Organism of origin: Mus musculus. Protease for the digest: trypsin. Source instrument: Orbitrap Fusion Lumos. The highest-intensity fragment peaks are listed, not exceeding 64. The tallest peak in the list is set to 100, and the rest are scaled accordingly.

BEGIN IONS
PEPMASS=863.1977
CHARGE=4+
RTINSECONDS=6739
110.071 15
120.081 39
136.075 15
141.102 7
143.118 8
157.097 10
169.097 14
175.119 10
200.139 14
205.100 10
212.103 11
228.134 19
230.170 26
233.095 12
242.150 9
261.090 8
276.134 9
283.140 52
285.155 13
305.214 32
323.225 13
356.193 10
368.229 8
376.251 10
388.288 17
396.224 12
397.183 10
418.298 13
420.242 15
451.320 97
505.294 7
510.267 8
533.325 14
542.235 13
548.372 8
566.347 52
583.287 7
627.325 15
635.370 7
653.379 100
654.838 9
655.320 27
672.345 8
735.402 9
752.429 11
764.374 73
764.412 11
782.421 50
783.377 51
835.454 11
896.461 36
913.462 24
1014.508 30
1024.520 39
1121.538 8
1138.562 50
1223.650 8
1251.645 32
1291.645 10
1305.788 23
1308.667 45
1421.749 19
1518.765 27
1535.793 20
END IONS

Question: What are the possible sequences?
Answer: FQEHLQLQNLGINPANIGFSTLTMESDK[+304.2071] - 0.99

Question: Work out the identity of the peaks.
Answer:
m/z 451.320: y1
m/z 566.347: y2
m/z 653.379: y3
m/z 782.421: y4
m/z 913.462: y5
m/z 1014.508: y6
m/z 276.134: b2
m/z 542.235: b4
m/z 655.320: b5
m/z 783.377: b6
m/z 896.461: b7
m/z 1024.520: b8
m/z 1138.562: b9
m/z 1251.645: b10
m/z 1308.667: b11
m/z 654.838: b11++
m/z 1421.749: b12
m/z 1535.793: b13
m/z 635.370: y3-H2O
m/z 764.412: y4-H2O
m/z 1121.538: b9-NH3
m/z 1291.645: b11-NH3
m/z 1518.765: b13-NH3
m/z 627.325: a5
m/z 1223.650: a10
m/z 141.102: internal PA-CO
m/z 169.097: internal PA
m/z 200.139: internal NL-CO
m/z 205.100: internal TM-CO
m/z 212.103: internal NP
m/z 228.134: internal NL
m/z 233.095: internal TM
m/z 242.150: internal LQ
m/z 261.090: internal ME
m/z 283.140: internal NPA
m/z 285.155: internal NLG
m/z 356.193: internal LQN
m/z 396.224: internal INPA
m/z 397.183: internal NPAN
m/z 110.071: imm H
m/z 120.081: imm F
m/z 305.214: intact tag

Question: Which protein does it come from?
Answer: Clathrin heavy chain 1 (Cltc, Q68FD5), residues 9 to 36 (shared; other genes: 1).

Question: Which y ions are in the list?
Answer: y1, y2, y3, y4, y5 and y6.

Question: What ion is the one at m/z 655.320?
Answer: Identity of m/z 655.320: b5 - the first 5 residues (FQEHL), charge 1+.